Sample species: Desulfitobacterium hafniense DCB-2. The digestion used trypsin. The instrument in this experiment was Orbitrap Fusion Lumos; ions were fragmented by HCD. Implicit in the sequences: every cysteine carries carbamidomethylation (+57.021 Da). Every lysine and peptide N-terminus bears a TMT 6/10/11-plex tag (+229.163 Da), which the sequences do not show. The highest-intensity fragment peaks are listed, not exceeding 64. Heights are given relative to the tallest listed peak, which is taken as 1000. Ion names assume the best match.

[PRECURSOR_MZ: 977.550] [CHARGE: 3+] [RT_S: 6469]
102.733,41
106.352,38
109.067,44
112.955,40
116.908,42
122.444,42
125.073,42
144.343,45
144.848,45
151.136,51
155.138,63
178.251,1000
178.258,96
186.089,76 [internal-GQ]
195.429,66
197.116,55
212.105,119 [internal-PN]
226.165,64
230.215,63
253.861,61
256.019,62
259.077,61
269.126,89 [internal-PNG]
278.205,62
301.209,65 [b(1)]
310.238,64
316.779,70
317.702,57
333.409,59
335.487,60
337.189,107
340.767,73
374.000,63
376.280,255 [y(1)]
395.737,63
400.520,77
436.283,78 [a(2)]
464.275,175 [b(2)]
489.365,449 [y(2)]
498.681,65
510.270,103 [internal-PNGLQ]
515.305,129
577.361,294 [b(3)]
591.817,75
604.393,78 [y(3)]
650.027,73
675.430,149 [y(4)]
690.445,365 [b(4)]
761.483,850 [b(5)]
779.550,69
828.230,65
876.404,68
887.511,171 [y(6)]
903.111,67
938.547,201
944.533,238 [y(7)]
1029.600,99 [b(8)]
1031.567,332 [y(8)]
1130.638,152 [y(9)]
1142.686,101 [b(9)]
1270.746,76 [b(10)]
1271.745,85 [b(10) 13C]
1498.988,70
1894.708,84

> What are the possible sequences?
AYILAPNGLQVGQM(ox)VVSGPDADIK 0.99

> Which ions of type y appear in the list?
y1, y2, y3, y4, y6, y7, y8 and y9.